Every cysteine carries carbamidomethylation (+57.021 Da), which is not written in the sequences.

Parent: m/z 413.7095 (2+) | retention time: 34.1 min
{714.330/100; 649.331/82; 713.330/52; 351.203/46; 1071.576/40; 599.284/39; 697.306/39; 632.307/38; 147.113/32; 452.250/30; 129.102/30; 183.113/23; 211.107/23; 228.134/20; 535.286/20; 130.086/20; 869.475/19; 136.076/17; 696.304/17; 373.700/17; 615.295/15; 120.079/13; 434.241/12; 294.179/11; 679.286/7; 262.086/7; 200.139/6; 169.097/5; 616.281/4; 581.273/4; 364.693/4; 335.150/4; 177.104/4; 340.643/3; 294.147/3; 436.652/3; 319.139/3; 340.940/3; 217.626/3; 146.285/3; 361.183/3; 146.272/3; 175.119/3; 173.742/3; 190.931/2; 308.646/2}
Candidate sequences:
1. LNM[Oxidation]TGFK, very strong
Modified residues: oxidation on M3
Molecular formula: C36H59N9O11S
Calculated mass: 825.4055 Da
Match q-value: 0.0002
From protein: Male fertility factor kl5 (kl-5, Q5LJN5)
Residues: 1160-1166
Protein's organism: Drosophila melanogaster
Observed mass: 825.404 Da
Stretches of unproven order: none
Ion assignments: y1 = 147.113 | y2 = 294.179 | y3 = 351.203 | y4 = 452.250 | y5 = 599.284 | y6 = 713.330 | b2 = 228.134 | y1-H2O = 129.102 | y1-NH3 = 130.086 | y4-H2O = 434.241 | y4-H2O^2+ = 217.626 | y5-CH4SO = 535.286 | y5-H2O = 581.273 | y6-CH4SO = 649.331 | y6-NH3 = 696.304 | b2-NH3 = 211.107 | a2 = 200.139 | immonium F = 120.079

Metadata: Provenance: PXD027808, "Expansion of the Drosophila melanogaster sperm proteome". The sample derives from Drosophila melanogaster. Conditions of this sample: strain: w1118; material: sperm from seminal vesicles; time: 7 days old; medium: cornmeal medium. Proteins were cut into peptides with trypsin. MS used: Q Exactive.